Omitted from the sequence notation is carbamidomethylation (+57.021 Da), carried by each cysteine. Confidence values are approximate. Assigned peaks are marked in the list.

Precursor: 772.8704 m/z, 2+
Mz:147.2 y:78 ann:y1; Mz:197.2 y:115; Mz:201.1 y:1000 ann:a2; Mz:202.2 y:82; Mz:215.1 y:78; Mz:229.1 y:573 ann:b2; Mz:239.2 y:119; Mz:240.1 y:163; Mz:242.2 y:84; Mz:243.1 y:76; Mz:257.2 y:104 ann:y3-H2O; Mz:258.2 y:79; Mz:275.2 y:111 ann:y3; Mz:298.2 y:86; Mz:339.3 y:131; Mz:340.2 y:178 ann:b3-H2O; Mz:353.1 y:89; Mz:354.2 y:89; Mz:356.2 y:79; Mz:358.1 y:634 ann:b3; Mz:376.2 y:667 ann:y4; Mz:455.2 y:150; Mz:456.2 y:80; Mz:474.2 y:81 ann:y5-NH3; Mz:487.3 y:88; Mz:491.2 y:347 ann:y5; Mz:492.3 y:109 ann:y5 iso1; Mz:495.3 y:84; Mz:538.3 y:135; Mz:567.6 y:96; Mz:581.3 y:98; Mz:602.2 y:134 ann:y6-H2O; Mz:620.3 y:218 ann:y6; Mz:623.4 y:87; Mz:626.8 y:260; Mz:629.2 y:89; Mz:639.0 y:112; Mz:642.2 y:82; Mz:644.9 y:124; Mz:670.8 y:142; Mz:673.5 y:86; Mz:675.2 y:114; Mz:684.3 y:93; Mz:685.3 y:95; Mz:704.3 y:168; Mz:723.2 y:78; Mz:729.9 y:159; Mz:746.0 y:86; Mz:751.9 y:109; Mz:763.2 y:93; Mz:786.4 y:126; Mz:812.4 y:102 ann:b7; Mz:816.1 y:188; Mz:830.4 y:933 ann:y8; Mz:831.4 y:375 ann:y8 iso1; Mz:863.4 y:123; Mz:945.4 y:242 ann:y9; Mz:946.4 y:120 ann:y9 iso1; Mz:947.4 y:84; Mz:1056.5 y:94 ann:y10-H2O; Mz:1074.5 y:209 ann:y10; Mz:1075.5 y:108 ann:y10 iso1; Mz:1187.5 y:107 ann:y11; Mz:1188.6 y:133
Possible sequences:
1) DIELEDPLEN(+0.98)TGAK (firm, 99%)
Modifications: deamidation on N10 | Theoretical neutral mass: 1543.7253 Da | Error: +0.6 ppm | Cleavages seen: 11 of 13 | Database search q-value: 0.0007 | Protein match: Chaperonin GroEL 1 (groEL1, Q119S1) | Protein positions: 58-71 | Protein's organism: Trichodesmium erythraeum | Neutral mass: 1543.726 Da

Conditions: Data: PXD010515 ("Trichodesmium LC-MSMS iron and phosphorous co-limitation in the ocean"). Sample organism: Trichodesmium erythraeum IMS101. Protein cleavage by trypsin. The instrument was Orbitrap Fusion. The fragment scans are low resolution (about ±0.5 m/z).